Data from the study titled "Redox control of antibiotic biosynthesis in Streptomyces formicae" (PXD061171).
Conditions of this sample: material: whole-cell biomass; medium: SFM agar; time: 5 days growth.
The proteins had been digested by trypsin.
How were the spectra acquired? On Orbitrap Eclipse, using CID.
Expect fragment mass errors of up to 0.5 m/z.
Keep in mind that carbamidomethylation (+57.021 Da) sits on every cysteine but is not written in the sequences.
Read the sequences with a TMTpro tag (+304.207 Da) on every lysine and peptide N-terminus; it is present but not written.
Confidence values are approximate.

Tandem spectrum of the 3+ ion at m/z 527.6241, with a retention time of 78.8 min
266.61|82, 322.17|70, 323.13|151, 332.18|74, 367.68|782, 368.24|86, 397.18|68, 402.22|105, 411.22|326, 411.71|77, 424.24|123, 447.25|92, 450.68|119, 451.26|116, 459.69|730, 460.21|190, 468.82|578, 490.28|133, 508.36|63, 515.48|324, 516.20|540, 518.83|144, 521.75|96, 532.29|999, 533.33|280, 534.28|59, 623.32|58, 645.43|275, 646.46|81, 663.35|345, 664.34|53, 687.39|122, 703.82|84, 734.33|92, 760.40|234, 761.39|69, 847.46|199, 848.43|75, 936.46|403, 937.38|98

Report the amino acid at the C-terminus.
Arginine, R.

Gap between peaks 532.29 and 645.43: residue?
Observed 113.14, residue mass 113.08, matched to leucine or isoleucine (L/I).

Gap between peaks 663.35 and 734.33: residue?
Subtraction gives 70.98, which matches the residue mass of alanine (A) (71.04).

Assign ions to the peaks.
m/z 322.17: y2
m/z 532.29: y4
m/z 266.61: y4 2+
m/z 645.43: y5
m/z 760.40: y6
m/z 847.46: y7
m/z 424.24: y7 2+
m/z 447.25: b2
m/z 663.35: b4
m/z 332.18: b4 2+
m/z 734.33: b5
m/z 367.68: b5 2+
m/z 411.22: b6 2+
m/z 936.46: b7
m/z 468.82: b7 2+
m/z 703.82: b11 2+
m/z 402.22: b6-H2O 2+
m/z 323.13: y5 2+ or b4-H2O 2+
m/z 459.69: y8 2+ or b7-H2O 2+
m/z 516.20: b8-H2O 2+ or b3-H2O
m/z 521.75: parent-H2O 3+
m/z 533.33: y4 M+1
m/z 646.46: y5 M+1
m/z 664.34: b4 M+1
m/z 761.39: y6 M+1
m/z 848.43: y7 M+1
m/z 937.38: b7 M+1

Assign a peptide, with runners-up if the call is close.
{"AASEASDLPLFR": 0.99}

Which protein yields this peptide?
Enolase (eno, A0ABY3WSE9), residues 121 to 132.

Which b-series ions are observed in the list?
b2, b4, b5, b6, b7 and b11.

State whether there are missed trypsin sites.
No site was missed.